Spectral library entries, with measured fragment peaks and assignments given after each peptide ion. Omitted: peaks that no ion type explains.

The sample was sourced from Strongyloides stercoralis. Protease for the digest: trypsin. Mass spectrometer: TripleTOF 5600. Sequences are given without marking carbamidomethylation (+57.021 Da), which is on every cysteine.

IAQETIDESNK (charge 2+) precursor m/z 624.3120
[101.072 22] [Q immonium],
[157.133 17] [a(2)],
[185.131 24] [b(2)],
[313.186 26] [b(3)],
[348.186 26] [y(3)],
[442.227 15] [b(4)],
[459.227 11] [y(4)-H2O],
[477.236 33] [y(4)],
[523.239 33] [y(9)-H2O 2+],
[525.260 20] [b(5)-H2O],
[592.253 57] [y(5)],
[638.357 11] [b(6)-H2O],
[705.349 11] [y(6)],
[806.378 77] [y(7)],
[917.404 29] [y(8)-H2O],
[935.429 100] [y(8)],
[1046.481 26] [y(9)-NH3],
[1063.501 71] [y(9)],
[1134.526 32] [y(10)],
[1247.615 90] [precursor]
P(correct): 99%

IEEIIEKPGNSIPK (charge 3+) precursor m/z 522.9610
[129.103 18] [y(1)-H2O],
[215.139 47] [a(2)],
[243.134 53] [b(2)],
[244.167 36] [y(2)],
[372.175 37] [b(3)],
[469.240 10] [internal-PGNSI],
[485.258 17] [b(4)],
[597.335 9] [y(6)-H2O],
[712.402 59] [y(7)],
[718.395 9] [y(13)-H2O 2+],
[840.490 7] [y(8)],
[969.530 17] [y(9)],
[1082.632 30] [y(10)],
[1195.693 22] [y(11)],
[1306.737 12] [y(12)-H2O],
[1324.751 100] [y(12)],
[1453.797 58] [y(13)]
P(correct): 99%

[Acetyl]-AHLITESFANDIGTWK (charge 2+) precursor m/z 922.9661
[110.071 17] [H immonium],
[251.116 100] [b(2)],
[333.197 22] [y(2)],
[364.199 90] [b(3)],
[477.290 60] [b(4)],
[491.275 20] [y(4)],
[578.344 20] [b(5)],
[604.357 32] [y(5)],
[719.378 19] [y(6)],
[833.421 30] [y(7)],
[904.466 37] [y(8)],
[913.966 19] [precursor-H2O 2+],
[1138.534 24] [y(10)],
[1267.616 22] [y(11)],
[1368.660 47] [y(12)],
[1481.743 80] [y(13)],
[1594.821 52] [y(14)]
P(correct): 99%